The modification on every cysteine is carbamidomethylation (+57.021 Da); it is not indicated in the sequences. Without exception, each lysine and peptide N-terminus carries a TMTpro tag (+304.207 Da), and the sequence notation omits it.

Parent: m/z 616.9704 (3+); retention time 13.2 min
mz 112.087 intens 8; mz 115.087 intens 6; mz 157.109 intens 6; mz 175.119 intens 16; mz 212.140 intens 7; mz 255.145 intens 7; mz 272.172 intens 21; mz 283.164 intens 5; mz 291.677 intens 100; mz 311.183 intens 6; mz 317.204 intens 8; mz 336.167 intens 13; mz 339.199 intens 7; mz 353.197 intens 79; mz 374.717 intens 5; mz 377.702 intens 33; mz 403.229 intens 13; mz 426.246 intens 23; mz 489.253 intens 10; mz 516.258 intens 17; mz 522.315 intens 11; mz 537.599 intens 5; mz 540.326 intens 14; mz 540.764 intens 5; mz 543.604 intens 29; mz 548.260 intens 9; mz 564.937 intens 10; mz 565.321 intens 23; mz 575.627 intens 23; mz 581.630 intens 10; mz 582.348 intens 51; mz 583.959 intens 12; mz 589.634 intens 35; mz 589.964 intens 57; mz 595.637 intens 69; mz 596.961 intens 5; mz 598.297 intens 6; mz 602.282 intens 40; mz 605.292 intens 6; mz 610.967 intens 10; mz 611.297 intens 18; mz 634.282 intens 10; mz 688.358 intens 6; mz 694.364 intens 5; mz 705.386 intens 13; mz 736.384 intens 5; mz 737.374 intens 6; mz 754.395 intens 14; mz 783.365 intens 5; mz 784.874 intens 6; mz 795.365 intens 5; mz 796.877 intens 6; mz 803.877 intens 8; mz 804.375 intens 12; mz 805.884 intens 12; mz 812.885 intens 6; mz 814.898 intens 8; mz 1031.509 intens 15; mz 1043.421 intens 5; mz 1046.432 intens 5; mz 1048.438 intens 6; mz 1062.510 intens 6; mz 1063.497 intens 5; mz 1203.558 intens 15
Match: REDQM(+15.99)DGDGPRPR
Confidence in the match: 90%
PTMs: oxidation on M5
Monoisotopic mass: 1847.8869 Da
Matched intensity: 53%
Cleavages seen: 5 of 12
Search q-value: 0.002
Protein: Surfeit locus protein 2 (SURF2, Q15527)
Residues: 135-147
Species: Homo sapiens
Measured neutral mass: 1847.889 Da
Order taken from the database: R1-D3, Q4-D6, G7-D8, G9-R11
Marked peaks:
mz 112.087 intens 8 (R-17 immonium); mz 115.087 intens 6 (?); mz 157.109 intens 6 (y1-18); mz 175.119 intens 16 (y1); mz 212.140 intens 7 (?); mz 255.145 intens 7 (y2-17); mz 272.172 intens 21 (y2); mz 283.164 intens 5 (y5-17^2+); mz 291.677 intens 100 (y5^2+); mz 311.183 intens 6 (int. GPR); mz 317.204 intens 8 (?); mz 336.167 intens 13 (?); mz 339.199 intens 7 (?); mz 353.197 intens 79 (b3^2+); mz 374.717 intens 5 (?); mz 377.702 intens 33 (y7^2+); mz 403.229 intens 13 (?); mz 426.246 intens 23 (?); mz 489.253 intens 10 (?); mz 516.258 intens 17 (?); mz 522.315 intens 11 (?); mz 537.599 intens 5 (?); mz 540.326 intens 14 (?); mz 540.764 intens 5 (?); mz 543.604 intens 29 (?); mz 548.260 intens 9 (b6^2+); mz 564.937 intens 10 (?); mz 565.321 intens 23 (y5-17); mz 575.627 intens 23 (?); mz 581.630 intens 10 (?); mz 582.348 intens 51 (y5); mz 583.959 intens 12 (?); mz 589.634 intens 35 (?); mz 589.964 intens 57 (?); mz 595.637 intens 69 (precursor-64^3+); mz 596.961 intens 5 (?); mz 598.297 intens 6 (?); mz 602.282 intens 40 (?); mz 605.292 intens 6 (?); mz 610.967 intens 10 (precursor-18^3+); mz 611.297 intens 18 (precursor-17^3+); mz 634.282 intens 10 (b8^2+); mz 688.358 intens 6 (b3-17); mz 694.364 intens 5 (?); mz 705.386 intens 13 (b3); mz 736.384 intens 5 (y7-18); mz 737.374 intens 6 (y7-17); mz 754.395 intens 14 (y7); mz 783.365 intens 5 (?); mz 784.874 intens 6 (?); mz 795.365 intens 5 (?); mz 796.877 intens 6 (?); mz 803.877 intens 8 (?); mz 804.375 intens 12 (?); mz 805.884 intens 12 (?); mz 812.885 intens 6 (?); mz 814.898 intens 8 (?); mz 1031.509 intens 15 (b6-64); mz 1043.421 intens 5 (?); mz 1046.432 intens 5 (?); mz 1048.438 intens 6 (?); mz 1062.510 intens 6 (?); mz 1063.497 intens 5 (?); mz 1203.558 intens 15 (b8-64)

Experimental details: Experimental condition: organism: Homo sapiens; influenza A virus; strain: A549; material: cells; fraction: F13. Digest: trypsin. Fragmentation technique: HCD.